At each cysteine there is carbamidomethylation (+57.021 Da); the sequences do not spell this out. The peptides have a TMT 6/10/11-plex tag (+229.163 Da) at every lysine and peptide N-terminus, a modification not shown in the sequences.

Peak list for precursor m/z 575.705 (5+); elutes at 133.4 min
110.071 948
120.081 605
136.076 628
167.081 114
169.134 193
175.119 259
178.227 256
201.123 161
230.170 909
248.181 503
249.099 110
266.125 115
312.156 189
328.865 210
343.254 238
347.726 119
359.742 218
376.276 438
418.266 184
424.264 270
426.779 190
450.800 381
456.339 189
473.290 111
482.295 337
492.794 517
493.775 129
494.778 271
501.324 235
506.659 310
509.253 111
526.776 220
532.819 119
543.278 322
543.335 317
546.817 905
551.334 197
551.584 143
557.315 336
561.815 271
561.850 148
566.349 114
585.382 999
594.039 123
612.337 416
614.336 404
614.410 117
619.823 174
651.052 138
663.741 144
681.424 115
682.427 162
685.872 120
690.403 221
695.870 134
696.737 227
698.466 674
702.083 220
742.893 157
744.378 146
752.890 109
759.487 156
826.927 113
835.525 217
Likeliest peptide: IIEIHQEMFNYNEHEVSKR
Certainty: confident
Not ruled out: none
Molecular formula: C122[13C]8H202N32[15N]2O37S
Calculated mass: 2873.4900 Da
Bond coverage: 16 of 18
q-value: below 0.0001
Protein's organism: Mus musculus
Order taken from the database: V16-K18
Ions assigned:
175.119  y1 +R
359.742  y4^2 +VSK
424.264  y5^2 +E
492.794  y6^2 +H
328.865  y6^3
557.315  y7^2 +E
614.336  y8^2 +N
695.870  y9^2 +Y
752.890  y10^2 +N
343.254  b1 +I
456.339  b2 +I
585.382  b3 +E
698.466  b4 +I
835.525  b5 +H
418.266  b5^2
482.295  b6^2 +Q
546.817  b7^2 +E
612.337  b8^2 +M
685.872  b9^2 +F
742.893  b10^2 +N
744.378  y10-NH3^2
473.290  b6-H2O^2
266.125  internal-HQ
110.071  Imm-H
120.081  Imm-F
136.076  Imm-Y
230.170  whole tag

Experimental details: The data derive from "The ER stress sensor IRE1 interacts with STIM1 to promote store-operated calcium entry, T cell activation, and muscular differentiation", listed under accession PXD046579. Derived from Mus musculus. Digest: trypsin. Fragmentation was carried out by HCD, with Orbitrap Fusion Lumos as the instrument.